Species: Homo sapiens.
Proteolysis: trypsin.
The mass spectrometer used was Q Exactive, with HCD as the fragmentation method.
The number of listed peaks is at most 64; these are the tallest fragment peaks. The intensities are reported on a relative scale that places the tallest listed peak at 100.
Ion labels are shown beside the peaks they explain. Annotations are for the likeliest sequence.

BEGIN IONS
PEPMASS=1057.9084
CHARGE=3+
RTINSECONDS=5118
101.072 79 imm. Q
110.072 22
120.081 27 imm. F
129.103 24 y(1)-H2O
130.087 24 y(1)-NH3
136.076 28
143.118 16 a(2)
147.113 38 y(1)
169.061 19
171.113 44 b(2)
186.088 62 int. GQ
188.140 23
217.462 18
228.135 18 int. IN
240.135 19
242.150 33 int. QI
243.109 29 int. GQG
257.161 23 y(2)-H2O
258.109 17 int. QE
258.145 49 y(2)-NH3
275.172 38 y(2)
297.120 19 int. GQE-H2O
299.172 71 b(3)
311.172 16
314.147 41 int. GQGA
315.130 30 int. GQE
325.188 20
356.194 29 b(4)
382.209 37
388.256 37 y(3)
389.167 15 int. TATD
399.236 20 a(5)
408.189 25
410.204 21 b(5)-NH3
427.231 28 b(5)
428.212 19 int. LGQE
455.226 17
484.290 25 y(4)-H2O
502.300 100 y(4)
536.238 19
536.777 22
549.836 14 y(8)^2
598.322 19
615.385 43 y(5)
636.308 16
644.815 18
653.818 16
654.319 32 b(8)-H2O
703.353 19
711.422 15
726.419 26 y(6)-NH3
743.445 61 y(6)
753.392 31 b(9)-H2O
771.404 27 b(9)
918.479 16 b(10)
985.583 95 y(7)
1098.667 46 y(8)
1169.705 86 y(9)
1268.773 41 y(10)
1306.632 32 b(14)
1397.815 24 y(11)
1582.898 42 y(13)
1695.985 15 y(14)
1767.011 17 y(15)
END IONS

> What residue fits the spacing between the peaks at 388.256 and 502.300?
Here the gap is 114.044, a match for asparagine (N) with its residue mass of 114.043.

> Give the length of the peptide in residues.
30 amino acid residues.

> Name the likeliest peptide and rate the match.
IGQGASGTVFTATDVALGQEVAIK[GG]QINLQK
Chance of being right: 0.99